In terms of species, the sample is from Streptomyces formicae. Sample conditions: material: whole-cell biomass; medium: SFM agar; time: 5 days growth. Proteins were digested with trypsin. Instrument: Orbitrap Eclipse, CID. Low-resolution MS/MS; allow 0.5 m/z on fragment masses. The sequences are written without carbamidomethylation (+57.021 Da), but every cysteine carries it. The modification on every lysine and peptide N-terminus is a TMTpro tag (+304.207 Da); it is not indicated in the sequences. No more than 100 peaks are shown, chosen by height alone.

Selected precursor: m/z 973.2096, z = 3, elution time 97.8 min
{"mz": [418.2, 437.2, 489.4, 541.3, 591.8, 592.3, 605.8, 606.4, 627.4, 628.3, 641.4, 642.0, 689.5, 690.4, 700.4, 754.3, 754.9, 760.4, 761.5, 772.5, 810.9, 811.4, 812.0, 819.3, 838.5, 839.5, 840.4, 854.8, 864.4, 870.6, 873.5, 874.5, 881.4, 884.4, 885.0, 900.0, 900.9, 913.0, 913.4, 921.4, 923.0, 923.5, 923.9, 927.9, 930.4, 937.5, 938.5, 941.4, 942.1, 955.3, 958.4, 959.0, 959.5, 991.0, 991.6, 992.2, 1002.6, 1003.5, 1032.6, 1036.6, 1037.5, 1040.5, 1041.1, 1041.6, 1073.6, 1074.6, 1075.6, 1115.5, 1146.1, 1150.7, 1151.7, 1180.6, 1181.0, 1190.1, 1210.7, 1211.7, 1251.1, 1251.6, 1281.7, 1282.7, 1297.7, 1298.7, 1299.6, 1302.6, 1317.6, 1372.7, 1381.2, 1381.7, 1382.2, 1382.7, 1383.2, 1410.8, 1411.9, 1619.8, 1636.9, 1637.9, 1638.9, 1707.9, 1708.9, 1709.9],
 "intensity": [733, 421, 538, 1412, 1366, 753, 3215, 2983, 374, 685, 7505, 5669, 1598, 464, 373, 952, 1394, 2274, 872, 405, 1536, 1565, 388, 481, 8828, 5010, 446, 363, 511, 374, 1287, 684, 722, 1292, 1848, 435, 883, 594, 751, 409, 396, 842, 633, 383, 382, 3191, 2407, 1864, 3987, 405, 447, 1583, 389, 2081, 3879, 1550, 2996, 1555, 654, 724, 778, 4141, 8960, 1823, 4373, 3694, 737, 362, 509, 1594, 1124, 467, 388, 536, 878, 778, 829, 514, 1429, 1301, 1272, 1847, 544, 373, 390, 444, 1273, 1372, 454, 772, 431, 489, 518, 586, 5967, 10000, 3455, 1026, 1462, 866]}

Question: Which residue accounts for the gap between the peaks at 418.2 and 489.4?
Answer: With a residue mass of 71.0, alanine (A) matches the gap of 71.2.

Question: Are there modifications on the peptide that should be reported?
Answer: None.

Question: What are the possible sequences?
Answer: IAAEAIEAHAPELFNVVPLSPATPR
Est. probability: 99%

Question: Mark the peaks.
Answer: 838.5 (y8) | 641.4 (b10^2) | 1636.9 (y15) | 839.5 (y8 M+1) | 1073.6 (b8) | 1040.5 (b17^2) | 1074.6 (b8 M+1) | 605.8 (b9^2) | 937.5 (y9) | 1002.6 (b7) | 938.5 (y9 M+1) | 760.4 (b5) | 991.0 (b16^2) | 941.4 (b15^2) | 689.5 (b4) | 1150.7 (y11) | 959.0 (y18^2) | 811.4 (b13^2) | 1003.5 (b7 M+1) | 1281.7 (b10) | 541.3 (y5) | 1282.7 (b10 M+1) | 884.4 (b14^2) | 873.5 (b6) | 1297.7 (y12) | 1151.7 (y11 M+1) | 1707.9 (y16) | 754.3 (b12^2) | 1210.7 (b9) | 761.5 (b5 M+1) | 923.5 (y17^2) | 1251.1 (y24^2) | 1211.7 (b9 M+1) | 418.2 (b1) | 1036.6 (y10) | 628.3 (y6) | 874.5 (b6 M+1) | 1619.8 (y15-17) | 489.4 (b2) | 1411.9 (y13 M+1) | 1410.8 (y13) | 690.4 (b4 M+1)

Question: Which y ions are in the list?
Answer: y5, y6, y8, y9, y10, y11, y12, y13, y15, y16, y17, y18 and y24.

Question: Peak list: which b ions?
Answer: b1, b2, b4, b5, b6, b7, b8, b9, b10, b12, b13, b14, b15, b16 and b17.

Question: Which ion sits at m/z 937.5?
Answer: The signal at m/z 937.5 is annotated y9: the last 9 residues (VPLSPATPR), charge 1+.

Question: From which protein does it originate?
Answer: Uncharacterized protein (KY5_2566, A0A291Q825), residues 63 to 87.